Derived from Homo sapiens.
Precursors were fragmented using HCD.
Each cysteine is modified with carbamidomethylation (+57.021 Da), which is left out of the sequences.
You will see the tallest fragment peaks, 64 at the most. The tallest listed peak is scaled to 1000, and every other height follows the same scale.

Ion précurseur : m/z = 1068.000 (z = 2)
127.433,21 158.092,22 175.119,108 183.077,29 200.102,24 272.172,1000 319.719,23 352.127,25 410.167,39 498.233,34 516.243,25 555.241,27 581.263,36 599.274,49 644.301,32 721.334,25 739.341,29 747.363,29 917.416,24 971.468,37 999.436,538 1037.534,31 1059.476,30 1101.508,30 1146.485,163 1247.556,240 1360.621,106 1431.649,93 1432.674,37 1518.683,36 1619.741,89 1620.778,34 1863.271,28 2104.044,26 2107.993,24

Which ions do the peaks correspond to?
175.119 [y_1 +R], 272.172 [y_2 +P], 644.301 [y_5 +QED], 999.436 [y_8 +PEE], 1146.485 [y_9 +F], 1247.556 [y_10 +T], 1360.621 [y_11 +I], 1431.649 [y_12 +A], 1518.683 [y_13 +S], 200.102 [b_2 +AQ], 516.243 [b_6], 1619.741 [b_16], 158.092 [y_1-NH3], 183.077 [b_2-NH3], 498.233 [b_6-H2O], 599.274 [b_7-H2O], 971.468 [b_11-H2O], 1059.476 [parent-NH3++]

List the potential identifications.
AQGTGTTSAITFPEEQEDPR [99%]

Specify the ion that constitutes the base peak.
The peak at m/z 272.172 comes from y_2, that is, the last 2 residues (PR), charge 1+.